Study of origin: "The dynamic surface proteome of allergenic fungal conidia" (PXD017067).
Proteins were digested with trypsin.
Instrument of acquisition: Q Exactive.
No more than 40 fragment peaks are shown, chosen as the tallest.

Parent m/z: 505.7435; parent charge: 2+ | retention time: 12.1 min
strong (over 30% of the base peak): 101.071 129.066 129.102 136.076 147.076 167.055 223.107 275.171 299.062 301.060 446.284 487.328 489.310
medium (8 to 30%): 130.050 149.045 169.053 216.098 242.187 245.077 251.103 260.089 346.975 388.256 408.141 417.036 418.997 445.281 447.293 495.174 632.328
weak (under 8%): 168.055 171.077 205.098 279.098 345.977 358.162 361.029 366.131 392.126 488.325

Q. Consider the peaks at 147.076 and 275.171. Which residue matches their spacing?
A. Gap 128.095: lysine (K), residue mass 128.095.

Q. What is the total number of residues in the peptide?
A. 9 residues.

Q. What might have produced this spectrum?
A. GASYDEIKQ
Conf.: near certain
Alternative assignments: n/a

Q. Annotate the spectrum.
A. y1 = 147.076; y2 = 275.171; y3 = 388.256; y5 = 632.328; b2 = 129.066; b3 = 216.098; y1-NH3 = 130.050; a2 = 101.071; int. DEI = 358.162; int. SYD = 366.131; int. YDE = 408.141; int. SYDE = 495.174; imm(Y) = 136.076

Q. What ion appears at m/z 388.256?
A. The peak at m/z 388.256 comes from y3, that is, the last 3 residues (IKQ), charge 1+.